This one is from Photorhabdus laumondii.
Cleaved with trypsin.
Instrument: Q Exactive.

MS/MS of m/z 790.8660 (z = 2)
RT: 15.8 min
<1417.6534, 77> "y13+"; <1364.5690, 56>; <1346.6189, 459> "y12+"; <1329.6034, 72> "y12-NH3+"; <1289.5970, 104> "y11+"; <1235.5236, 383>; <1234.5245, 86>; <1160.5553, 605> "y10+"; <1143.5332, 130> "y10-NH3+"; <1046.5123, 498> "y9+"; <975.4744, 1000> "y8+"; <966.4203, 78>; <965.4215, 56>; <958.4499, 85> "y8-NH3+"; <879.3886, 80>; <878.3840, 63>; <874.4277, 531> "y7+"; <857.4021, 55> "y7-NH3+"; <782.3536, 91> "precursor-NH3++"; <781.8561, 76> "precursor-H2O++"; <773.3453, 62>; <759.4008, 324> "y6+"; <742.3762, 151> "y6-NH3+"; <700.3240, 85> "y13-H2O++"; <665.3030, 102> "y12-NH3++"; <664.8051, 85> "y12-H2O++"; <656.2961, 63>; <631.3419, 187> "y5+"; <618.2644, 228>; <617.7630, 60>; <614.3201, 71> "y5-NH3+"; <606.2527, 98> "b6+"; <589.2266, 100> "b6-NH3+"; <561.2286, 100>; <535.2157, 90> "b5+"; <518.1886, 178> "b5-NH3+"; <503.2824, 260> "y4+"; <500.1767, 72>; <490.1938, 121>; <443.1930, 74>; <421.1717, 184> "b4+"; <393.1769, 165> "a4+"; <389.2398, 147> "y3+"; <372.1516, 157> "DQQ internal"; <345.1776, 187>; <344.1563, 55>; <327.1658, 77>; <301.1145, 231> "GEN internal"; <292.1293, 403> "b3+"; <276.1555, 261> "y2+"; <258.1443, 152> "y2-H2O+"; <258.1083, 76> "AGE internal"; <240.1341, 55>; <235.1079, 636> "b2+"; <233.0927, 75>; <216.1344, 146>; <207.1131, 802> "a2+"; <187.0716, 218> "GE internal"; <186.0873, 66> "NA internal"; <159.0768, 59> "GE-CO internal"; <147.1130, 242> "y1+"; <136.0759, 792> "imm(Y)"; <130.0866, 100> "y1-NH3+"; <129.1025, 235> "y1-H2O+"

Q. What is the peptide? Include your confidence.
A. YAGENATDQQNLEK, probability 0.99

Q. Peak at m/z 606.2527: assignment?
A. The identity of the m/z 606.2527 peak is b6+: the first 6 residues (YAGENA), charge 1+.